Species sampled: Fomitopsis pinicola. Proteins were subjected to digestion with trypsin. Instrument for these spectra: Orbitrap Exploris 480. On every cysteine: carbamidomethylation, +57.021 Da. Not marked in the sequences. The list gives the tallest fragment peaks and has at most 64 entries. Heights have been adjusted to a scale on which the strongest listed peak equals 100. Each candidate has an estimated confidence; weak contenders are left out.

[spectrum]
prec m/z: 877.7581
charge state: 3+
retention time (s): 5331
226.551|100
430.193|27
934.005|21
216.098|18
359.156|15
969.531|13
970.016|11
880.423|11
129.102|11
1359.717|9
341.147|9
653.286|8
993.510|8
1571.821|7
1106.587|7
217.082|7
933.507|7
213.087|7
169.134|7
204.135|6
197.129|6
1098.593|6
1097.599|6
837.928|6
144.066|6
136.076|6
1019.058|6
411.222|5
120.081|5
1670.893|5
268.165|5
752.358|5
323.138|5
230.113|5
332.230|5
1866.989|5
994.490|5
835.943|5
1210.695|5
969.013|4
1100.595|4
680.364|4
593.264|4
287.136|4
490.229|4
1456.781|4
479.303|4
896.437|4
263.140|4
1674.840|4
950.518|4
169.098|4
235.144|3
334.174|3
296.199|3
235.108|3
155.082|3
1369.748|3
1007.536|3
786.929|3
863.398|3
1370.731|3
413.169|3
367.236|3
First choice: SEIFSTYSDNQPGVLIQVYEGER
Reliability: 90%
Monoisotopic mass: 2630.2500 Da
Precursor error: +0.9 ppm
Intensity explained: 16%
Cleavages seen: 8 of 22
Protein match: Transcriptional coregulator SSA1 (DAEQUDRAFT_812313, A0A165PFM6)
Residues: 425-447
Neutral mass: 2630.252 Da
Order not shown by the fragments: S1-E2, I3-Q11, P12-V14, E20-R23
Labelled peaks: 120.081 is immonium F; 136.076 is immonium Y; 217.082 is b2; 287.136 is y2-17; 490.229 is y4; 653.286 is y5; 680.364 is y12^2+; 752.358 is y6; 863.398 is y7-17; 880.423 is y7; 993.510 is y8; 1106.587 is y9; 1359.717 is y12